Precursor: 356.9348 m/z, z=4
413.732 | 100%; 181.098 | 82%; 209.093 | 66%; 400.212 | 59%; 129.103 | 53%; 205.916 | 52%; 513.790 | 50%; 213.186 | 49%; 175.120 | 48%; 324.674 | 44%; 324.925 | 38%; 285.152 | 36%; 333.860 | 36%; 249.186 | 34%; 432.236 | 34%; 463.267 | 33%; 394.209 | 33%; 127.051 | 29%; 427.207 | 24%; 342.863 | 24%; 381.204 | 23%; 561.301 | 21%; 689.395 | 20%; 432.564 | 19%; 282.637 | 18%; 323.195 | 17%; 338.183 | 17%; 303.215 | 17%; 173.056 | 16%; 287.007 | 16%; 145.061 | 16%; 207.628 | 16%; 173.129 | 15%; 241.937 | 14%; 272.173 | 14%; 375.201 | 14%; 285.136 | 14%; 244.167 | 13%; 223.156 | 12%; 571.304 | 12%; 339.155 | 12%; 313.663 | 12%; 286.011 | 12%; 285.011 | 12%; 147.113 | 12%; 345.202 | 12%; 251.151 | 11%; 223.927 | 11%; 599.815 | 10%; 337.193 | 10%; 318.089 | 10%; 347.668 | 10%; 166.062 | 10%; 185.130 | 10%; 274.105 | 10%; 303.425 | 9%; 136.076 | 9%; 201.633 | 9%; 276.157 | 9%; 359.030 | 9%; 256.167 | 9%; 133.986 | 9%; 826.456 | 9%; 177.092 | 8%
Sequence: EPGDTVHKEEKR
Probability: 99%
Mods: none
Chemical formula: C59H97N19O22
Precursor mass error: +3.2 ppm
Species: Homo sapiens
Interpreted peaks: 413.732: y6++, 209.093: b2-H2O, 400.212: y10+++, 513.790: y8++, 175.120: y1, 324.674: y11++++, 324.925: y11++++ iso1, 463.267: y7++, 342.863: y8+++, 381.204: y9+++, 561.301: y4, 689.395: y5, 432.564: y11+++, 338.183: TVH internal, 303.215: y2, 207.628: y3-H2O++, 571.304: y9++, 345.202: y5++, 599.815: y10++, 274.105: GDT internal, 276.157: y6+++, 826.456: y6

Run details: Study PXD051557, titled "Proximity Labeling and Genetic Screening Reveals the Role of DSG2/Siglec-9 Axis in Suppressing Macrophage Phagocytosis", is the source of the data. The material is from Homo sapiens. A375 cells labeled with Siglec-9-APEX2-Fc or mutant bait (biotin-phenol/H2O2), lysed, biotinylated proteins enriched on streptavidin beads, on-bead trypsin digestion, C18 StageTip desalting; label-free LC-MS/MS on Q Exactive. Experimental condition: strain: A375 melanoma cell line; material: cells; extract: streptavidin enrichment of biotinylated proteins. Digestion enzyme: trypsin. For these measurements the instrument was Q Exactive and fragmentation was done by HCD.